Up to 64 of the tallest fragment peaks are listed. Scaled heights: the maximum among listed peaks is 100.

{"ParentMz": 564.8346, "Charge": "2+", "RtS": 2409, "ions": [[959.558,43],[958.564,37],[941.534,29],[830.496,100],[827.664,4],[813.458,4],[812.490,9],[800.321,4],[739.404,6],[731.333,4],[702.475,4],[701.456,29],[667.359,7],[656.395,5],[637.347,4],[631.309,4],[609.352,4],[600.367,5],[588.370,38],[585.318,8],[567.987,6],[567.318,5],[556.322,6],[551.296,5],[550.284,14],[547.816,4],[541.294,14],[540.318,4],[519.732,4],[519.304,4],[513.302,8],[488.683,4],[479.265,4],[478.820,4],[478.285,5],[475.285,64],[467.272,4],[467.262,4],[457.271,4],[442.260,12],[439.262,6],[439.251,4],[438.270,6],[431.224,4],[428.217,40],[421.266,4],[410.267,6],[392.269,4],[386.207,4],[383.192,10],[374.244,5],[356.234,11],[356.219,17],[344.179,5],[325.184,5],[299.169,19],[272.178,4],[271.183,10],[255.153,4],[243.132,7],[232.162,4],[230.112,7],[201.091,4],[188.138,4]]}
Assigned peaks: internal TQ (230.112) | internal EI (243.132) | b2 (299.169) | internal EIL (356.219) | y3 (374.244) | b3 (428.217) | y4-H2O (457.271) | y4 (475.285) | a4 (513.302) | b4 (541.294) | precursor-NH3²⁺ (556.322) | y5 (588.370) | b5-NH3 (637.347) | y6 (701.456) | y7-H2O (812.490) | y7-NH3 (813.458) | y7 (830.496) | y8-NH3 (941.534) | y8 (958.564)
Putative peptide: [Carbamidomethyl]-IQEILTQVK
Est. probability: 0.90
Also possible: none in contention
Mods: carbamidomethylation on the N-terminus
Chemical formula: C50H89N13O16
Precursor error: -0.3 ppm
Bonds covered: 6 of 8
Neutral mass: 1127.655 Da
Order not fixed by the main ion series: Q7-K9

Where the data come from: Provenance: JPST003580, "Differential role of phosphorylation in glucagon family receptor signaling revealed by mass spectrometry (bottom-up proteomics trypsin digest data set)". The sample under study is from Homo sapiens. Experimental condition: strain: FreeStyle 293-F; material: cells; treatment: biotinylated GCGR antagonist; dose: 1 µM; time: 10 min. Enzyme used for proteolysis: trypsin.